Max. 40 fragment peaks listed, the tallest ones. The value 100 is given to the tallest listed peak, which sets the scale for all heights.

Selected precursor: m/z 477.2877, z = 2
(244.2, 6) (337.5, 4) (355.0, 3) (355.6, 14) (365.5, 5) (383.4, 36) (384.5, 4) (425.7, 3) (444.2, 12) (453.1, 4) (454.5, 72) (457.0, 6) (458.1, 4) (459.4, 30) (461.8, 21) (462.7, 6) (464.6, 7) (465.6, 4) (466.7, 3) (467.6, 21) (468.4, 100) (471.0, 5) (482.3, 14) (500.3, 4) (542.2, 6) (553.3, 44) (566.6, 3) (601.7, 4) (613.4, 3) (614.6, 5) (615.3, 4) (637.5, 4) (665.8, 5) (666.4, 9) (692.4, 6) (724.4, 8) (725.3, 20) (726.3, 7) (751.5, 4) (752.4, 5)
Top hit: EGTIVPLPK
Conf.: high, 99%
Also possible: n/a
Mods: none; Error: +1.6 ppm; Share of listed intensity explained: 48%; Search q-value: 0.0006; Taxon: Bemisia tabaci; Neutral mass: 952.561 Da; Stretches of unproven order: E1-T3, P6-L7, P8-K9
Interpreted peaks: 244.2 is y2+, 454.5 is y4+, 468.4 is precursor-H2O++, 482.3 is b5-H2O+, 500.3 is b5+, 553.3 is y5+, 666.4 is y6+, 692.4 is b7-H2O+

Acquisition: Origin (species): Bemisia tabaci. The sample: material: whole adult insects; medium: cotton seedlings. Enzymatic digestion was performed using trypsin. Acquisition was done on LTQ Orbitrap Velos. Fragment tolerance: 0.5 m/z.